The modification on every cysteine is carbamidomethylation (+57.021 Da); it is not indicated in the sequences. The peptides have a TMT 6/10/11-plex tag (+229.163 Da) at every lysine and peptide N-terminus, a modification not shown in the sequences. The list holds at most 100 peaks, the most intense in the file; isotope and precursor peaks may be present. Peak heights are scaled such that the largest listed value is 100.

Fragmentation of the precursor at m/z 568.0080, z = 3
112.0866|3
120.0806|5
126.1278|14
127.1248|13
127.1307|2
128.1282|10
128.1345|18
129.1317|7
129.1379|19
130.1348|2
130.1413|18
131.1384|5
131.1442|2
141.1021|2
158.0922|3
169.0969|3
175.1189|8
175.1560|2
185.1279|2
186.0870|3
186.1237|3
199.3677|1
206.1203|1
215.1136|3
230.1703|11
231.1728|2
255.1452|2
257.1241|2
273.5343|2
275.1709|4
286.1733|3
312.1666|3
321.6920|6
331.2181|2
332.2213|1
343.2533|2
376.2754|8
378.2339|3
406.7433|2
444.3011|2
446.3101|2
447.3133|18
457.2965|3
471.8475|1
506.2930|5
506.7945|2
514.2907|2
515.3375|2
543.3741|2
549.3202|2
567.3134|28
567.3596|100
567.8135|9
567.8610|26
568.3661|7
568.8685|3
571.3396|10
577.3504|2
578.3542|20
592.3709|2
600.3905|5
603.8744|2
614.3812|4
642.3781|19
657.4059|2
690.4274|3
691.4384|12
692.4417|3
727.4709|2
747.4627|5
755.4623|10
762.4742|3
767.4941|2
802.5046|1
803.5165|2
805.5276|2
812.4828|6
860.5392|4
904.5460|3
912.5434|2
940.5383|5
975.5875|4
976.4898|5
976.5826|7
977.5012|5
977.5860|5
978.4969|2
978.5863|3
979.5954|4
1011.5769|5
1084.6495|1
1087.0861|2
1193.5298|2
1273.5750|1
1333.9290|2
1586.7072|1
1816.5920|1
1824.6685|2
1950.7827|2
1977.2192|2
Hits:
1. INNALGQALMAK	almost certain, 99%
Chemical formula: C69[13C]8H134N18[15N]2O20S; Calculated monoisotopic mass: 1701.0013 Da; Precursor mass error: +0.5 ppm; Matched intensity: 43%; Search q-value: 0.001; Observed mass: 1701.002 Da; Residues the ladder does not order: none
Peak annotations: reporter = 126.13; reporter = 127.12; reporter = 127.13; reporter = 128.13; reporter = 128.13; reporter = 129.13; reporter = 129.14; reporter = 130.13; reporter = 130.14; reporter = 131.14; reporter = 131.14; whole tag = 230.17; whole tag 13C = 231.17; int. GQA = 257.12; b(1) = 343.25; y(1) = 376.28; y(2) = 447.31; b(2) = 457.30; b(3) = 571.34; y(3) = 578.35; a(4) = 614.38; b(4) = 642.38; y(4) = 691.44; y(4) 13C = 692.44; a(5) = 727.47; b(5) = 755.46; y(5) = 762.47; b(6) = 812.48; a(7) = 912.54; b(7) = 940.54; b(8) = 1011.58

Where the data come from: In terms of species, the sample is from Synechococcus elongatus PCC 7942 = FACHB-805. Sample conditions: strain: PCC 7942; time: dusk; extract: soluble supernatant fraction. Proteolysis was carried out with trypsin. MS instrument: Orbitrap Fusion Lumos | fragmentation: HCD.